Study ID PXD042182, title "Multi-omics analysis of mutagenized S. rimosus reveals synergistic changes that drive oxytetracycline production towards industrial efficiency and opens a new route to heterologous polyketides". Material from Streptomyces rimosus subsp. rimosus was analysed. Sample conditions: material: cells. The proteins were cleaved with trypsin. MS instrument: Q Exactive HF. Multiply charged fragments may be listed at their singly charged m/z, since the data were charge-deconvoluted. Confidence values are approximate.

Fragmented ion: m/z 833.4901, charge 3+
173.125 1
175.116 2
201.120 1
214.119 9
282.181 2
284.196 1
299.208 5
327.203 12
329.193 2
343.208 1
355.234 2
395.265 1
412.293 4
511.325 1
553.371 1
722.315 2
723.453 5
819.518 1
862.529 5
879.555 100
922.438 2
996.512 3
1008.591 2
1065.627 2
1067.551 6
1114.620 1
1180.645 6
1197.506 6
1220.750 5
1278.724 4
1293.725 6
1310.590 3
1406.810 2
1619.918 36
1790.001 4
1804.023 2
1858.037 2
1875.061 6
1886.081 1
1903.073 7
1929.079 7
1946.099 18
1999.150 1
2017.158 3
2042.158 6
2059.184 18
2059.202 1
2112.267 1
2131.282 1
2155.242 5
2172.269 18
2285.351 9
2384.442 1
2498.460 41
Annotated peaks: y8 = 879.56, parent = 2498.46, b16 = 1619.92, y18 = 1946.10, y20 = 2172.27, y19 = 2059.18, b4 = 327.20, y21 = 2285.35, b3 = 214.12, y18-NH3 = 1929.08, y17 = 1875.06, y19-NH3 = 2042.16, a4 = 299.21, y20-NH3 = 2155.24, y8-NH3 = 862.53, y11 = 1220.75, b13 = 1278.72, y17-NH3 = 1858.04, y3 = 329.19, y16 = 1804.02, int(PAL) = 282.18, int(PALL) = 395.27, b6 = 553.37
Sequences that fit: {"GGVILIAATNRPDILDPALLRPGR": "90%"}
Matched intensity: 80%
Bonds covered: 9 of 23
Taxon: Streptomyces rimosus
Neutral mass: 2497.448 Da